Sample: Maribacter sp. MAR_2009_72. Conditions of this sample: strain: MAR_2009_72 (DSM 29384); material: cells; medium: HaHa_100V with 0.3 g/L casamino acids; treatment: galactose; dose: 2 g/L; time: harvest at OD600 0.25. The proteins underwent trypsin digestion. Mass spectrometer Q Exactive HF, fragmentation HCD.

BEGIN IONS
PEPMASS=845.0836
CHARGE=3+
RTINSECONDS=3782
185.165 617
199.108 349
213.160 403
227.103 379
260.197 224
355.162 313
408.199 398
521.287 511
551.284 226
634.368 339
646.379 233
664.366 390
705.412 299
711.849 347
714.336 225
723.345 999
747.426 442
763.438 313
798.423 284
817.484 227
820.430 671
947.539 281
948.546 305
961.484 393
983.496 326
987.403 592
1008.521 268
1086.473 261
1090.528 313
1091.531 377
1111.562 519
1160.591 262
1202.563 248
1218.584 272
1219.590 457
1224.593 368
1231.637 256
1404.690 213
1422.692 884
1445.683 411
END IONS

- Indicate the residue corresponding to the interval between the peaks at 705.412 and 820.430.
  Between the peaks lies a gap of 115.018, matching aspartate (D), for which the residue mass is 115.027.

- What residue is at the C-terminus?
  The residue is lysine (K).

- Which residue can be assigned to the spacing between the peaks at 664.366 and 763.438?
  Measured gap 99.072 versus residue mass 99.068: a match to valine (V).

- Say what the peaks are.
  408.199 b4; 521.287 b5; 551.284 y5; 634.368 b6; 664.366 y6; 705.412 b7; 711.849 y13 2+; 763.438 y7; 820.430 b8; 983.496 b9; 1008.521 y9; 1111.562 b10; 1224.593 y11; 1404.690 y13-H2O; 1422.692 y13

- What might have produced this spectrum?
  {"GHNVILADYQPTSENMVIDFAAK": "almost certain"}

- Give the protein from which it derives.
  6-carboxy-5,6,7,8-tetrahydropterin synthase (SAMN05192540_1017, A0A1H4KNK7, Maribacter dokdonensis), residues 96 to 118.

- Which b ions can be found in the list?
  b4, b5, b6, b7, b8, b9 and b10.